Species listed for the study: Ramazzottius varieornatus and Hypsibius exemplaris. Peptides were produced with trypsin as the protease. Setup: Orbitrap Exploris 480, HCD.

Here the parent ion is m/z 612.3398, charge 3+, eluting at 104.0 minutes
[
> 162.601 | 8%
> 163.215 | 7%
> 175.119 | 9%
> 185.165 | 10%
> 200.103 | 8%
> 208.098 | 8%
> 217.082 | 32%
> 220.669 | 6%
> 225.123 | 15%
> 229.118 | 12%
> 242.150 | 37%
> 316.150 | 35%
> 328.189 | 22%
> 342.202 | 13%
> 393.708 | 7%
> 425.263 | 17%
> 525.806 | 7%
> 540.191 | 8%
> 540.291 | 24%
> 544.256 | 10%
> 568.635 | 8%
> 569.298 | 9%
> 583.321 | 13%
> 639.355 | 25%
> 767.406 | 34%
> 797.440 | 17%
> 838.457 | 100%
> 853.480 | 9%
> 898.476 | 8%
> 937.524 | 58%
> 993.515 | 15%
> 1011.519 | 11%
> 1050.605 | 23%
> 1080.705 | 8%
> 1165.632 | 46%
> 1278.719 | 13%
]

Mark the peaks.
y7 838.457, y8 937.524, y10 1165.632, b2 242.150, internal-SEV 316.150, y6 767.406, internal-SE 217.082, y5 639.355, y4 540.291, y9 1050.605, internal-VID 328.189, y3 425.263, y14(2+) 797.440, b2-NH3 225.123, internal-EVI 342.202, y11 1278.719, y10(2+) 583.321, internal-EV 229.118, y1 175.119, internal-AQ 200.103, y9(2+) 525.806

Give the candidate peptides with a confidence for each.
{"IQSEVIDLVAQVDHLR": "99%"}

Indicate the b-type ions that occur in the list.
b2.